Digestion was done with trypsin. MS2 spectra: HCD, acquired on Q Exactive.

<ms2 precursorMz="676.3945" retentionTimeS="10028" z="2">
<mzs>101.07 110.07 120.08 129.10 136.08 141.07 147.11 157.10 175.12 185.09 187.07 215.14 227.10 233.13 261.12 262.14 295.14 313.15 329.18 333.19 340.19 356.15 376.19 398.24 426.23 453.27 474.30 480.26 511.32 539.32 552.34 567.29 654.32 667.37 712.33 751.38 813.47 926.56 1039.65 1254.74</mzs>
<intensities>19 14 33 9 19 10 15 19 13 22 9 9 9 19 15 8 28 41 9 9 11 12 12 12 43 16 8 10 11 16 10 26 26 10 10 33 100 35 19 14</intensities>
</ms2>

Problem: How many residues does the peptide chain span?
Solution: Residues: 12.

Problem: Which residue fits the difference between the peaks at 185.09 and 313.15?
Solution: Observed difference: 128.06. Matching residue: glutamine (Q). Residue mass: 128.06.

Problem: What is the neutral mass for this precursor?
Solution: 1350.774 Da. Working: subtract the proton mass 1.00728 from the m/z, then multiply by 2.

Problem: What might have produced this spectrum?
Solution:
#1 PSQLLPLELVDK | 99%

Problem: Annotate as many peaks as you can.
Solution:
* 147.11 = y1
* 262.14 = y2
* 474.30 = y4
* 813.47 = y7
* 926.56 = y8
* 1039.65 = y9
* 1254.74 = y11
* 185.09 = b2
* 313.15 = b3
* 426.23 = b4
* 539.32 = b5
* 129.10 = y1-H2O
* 398.24 = y7-H2O++
* 511.32 = y9-H2O++
* 295.14 = b3-H2O
* 157.10 = a2
* 329.18 = int(SQL)
* 340.19 = int(PLE)
* 453.27 = int(LPLE)
* 552.34 = int(PLELV)
* 667.37 = int(PLELVD)
* 101.07 = Imm-Q

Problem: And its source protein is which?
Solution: U6 snRNA-associated Sm-like protein LSm5 (LSM5, Q9Y4Y9, Homo sapiens), residues 9 to 20 (other genes whose proteins hold it: 7).